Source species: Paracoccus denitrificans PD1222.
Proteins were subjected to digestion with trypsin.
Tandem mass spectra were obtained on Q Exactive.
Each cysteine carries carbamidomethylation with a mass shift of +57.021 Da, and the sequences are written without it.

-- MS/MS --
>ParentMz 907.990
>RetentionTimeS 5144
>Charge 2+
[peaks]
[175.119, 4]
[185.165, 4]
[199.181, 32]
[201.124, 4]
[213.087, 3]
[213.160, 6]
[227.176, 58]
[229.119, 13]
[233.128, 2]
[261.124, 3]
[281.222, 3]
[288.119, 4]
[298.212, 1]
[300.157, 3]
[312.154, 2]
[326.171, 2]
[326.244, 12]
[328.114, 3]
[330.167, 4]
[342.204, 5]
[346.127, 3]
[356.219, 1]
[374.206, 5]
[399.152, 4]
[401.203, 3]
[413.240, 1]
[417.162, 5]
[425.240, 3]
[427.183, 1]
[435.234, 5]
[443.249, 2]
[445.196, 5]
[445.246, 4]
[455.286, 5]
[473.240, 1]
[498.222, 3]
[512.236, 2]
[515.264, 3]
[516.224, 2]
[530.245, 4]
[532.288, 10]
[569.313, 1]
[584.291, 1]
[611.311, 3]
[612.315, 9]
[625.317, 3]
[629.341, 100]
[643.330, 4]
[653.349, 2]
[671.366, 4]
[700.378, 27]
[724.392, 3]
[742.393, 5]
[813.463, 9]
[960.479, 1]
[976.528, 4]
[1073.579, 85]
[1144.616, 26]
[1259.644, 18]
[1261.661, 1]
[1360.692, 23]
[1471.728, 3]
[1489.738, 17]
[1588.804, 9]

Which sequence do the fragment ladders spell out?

The precursor has m/z 907.990 and charge 2+, which gives a neutral mass of 1813.965 Da.

Here is the y series, read from the C-terminus and starting from water plus a proton (19.018):
y1 175.119: +156.101 = R
y3 435.234: +260.115 = a gap consistent with L/I + M(+15.99), or P + Y
y4 532.288: +97.054 = P
y5 629.341: +97.053 = P
y6 700.378: +71.037 = A
y7 813.463: +113.085 = L/I
y8 976.528: +163.065 = Y
y9 1073.579: +97.051 = P
y10 1144.616: +71.037 = A
y11 1259.644: +115.028 = D
y12 1360.692: +101.048 = T
y13 1489.738: +129.046 = E
y14 1588.804: +99.066 = V
Mass difference, last y ion to MH+: 226.17 = tentatively L/I + L/I

b series, read from the N-terminus, starting from a proton (1.007):
b2 227.176: +226.169 = tentatively L/I + L/I
b3 326.244: +99.068 = V
b4 455.286: +129.042 = E
b6 671.366: +216.080 = a gap consistent with D + T, or E + S
b7 742.393: +71.027 = A

What the steps support is <226.169>VETDAPYLAPP<260.115>R; they leave the rest open. Each L may be isoleucine.

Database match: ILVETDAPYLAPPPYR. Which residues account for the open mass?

Gap 226.169 -> IL (226.168)
Gap 260.115 -> PY (260.116)
The whole peptide comes to 1813.961 Da, against 1813.965 measured.

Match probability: 0.99
Marked peaks:
* 175.119 = y1
* 435.234 = y3
* 532.288 = y4
* 629.341 = y5
* 700.378 = y6
* 813.463 = y7
* 976.528 = y8
* 1073.579 = y9
* 1144.616 = y10
* 1259.644 = y11
* 1360.692 = y12
* 1489.738 = y13
* 1588.804 = y14
* 227.176 = b2
* 326.244 = b3
* 455.286 = b4
* 671.366 = b6
* 742.393 = b7
* 515.264 = y4-NH3
* 612.315 = y5-NH3
* 1471.728 = y13-H2O
* 653.349 = b6-H2O
* 724.392 = b7-H2O
* 199.181 = a2
* 185.165 = int LV-CO
* 201.124 = int VE-CO
* 213.160 = int LV
* 229.119 = int VE
* 233.128 = int PY-CO
* 261.124 = int PY
* 288.119 = int TDA
* 312.154 = int VET-H2O
* 328.114 = int ETD-H2O
* 330.167 = int VET
* 342.204 = int LVE
* 346.127 = int ETD
* 374.206 = int PYL
* 417.162 = int ETDA
* 443.249 = int LVET
* 445.196 = int VETD
* 445.246 = int APYL